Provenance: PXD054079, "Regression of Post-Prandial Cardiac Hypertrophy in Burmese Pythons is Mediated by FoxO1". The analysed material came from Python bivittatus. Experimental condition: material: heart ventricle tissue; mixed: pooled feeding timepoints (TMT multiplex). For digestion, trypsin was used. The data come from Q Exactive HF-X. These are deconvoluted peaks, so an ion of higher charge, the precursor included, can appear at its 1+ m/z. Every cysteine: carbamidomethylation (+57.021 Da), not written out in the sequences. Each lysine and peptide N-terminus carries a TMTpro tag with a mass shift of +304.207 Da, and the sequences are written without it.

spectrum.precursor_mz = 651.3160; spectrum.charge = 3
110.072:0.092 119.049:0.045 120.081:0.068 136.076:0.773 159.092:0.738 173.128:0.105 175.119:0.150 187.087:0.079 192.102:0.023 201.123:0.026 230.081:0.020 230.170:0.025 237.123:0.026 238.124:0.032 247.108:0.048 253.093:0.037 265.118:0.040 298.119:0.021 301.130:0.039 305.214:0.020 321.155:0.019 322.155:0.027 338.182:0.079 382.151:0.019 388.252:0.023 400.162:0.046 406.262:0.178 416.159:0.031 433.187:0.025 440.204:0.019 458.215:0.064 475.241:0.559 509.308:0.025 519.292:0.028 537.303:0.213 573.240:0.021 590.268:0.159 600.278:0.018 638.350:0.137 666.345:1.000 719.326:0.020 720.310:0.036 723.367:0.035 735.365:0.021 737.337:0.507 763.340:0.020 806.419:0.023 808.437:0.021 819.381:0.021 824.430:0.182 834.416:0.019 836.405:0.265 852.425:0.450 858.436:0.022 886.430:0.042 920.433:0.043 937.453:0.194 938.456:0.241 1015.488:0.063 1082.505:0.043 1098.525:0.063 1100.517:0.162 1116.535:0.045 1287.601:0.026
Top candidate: TMEWYTVFDHYR, near certain, 99%
Calculated mass: 1950.9259 Da
Error: +0.1 ppm
Matched intensity: 90%
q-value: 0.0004
Precursor neutral mass: 1950.926 Da
Residues whose order the peaks leave open: none
Peak assignments:
110.072:0.092 [imm(H)] 119.049:0.045 [none] 120.081:0.068 [imm(F)] 136.076:0.773 [imm(Y)] 159.092:0.738 [imm(W)] 173.128:0.105 [TV-CO internal] 175.119:0.150 [y_1] 187.087:0.079 [none] 192.102:0.023 [none] 201.123:0.026 [TV internal] 230.081:0.020 [none] 230.170:0.025 [none] 237.123:0.026 [YT-CO internal] 238.124:0.032 [y_3 2+] 247.108:0.048 [YT-H2O internal] 253.093:0.037 [DH internal] 265.118:0.040 [YT internal] 298.119:0.021 [none] 301.130:0.039 [HY internal] 305.214:0.020 [tag ion] 321.155:0.019 [y_2-NH3] 322.155:0.027 [none] 338.182:0.079 [y_2] 382.151:0.019 [none] 388.252:0.023 [none] 400.162:0.046 [FDH internal] 406.262:0.178 [b_1] 416.159:0.031 [DHY internal] 433.187:0.025 [none] 440.204:0.019 [none] 458.215:0.064 [y_3-NH3] 475.241:0.559 [y_3] 509.308:0.025 [a_2] 519.292:0.028 [b_2-H2O] 537.303:0.213 [b_2] 573.240:0.021 [y_4-NH3] 590.268:0.159 [y_4] 600.278:0.018 [none] 638.350:0.137 [a_3] 666.345:1.000 [b_3] 719.326:0.020 [y_5-H2O] 720.310:0.036 [y_5-NH3] 723.367:0.035 [none] 735.365:0.021 [none] 737.337:0.507 [y_5] 763.340:0.020 [none] 806.419:0.023 [none] 808.437:0.021 [none] 819.381:0.021 [y_6-NH3] 824.430:0.182 [a_4] 834.416:0.019 [b_4-H2O] 836.405:0.265 [y_6] 852.425:0.450 [b_4] 858.436:0.022 [none] 886.430:0.042 [none] 920.433:0.043 [y_7-NH3] 937.453:0.194 [y_7] 938.456:0.241 [none] 1015.488:0.063 [b_5] 1082.505:0.043 [y_8-H2O] 1098.525:0.063 [b_6-H2O] 1100.517:0.162 [y_8] 1116.535:0.045 [b_6] 1287.601:0.026 [none]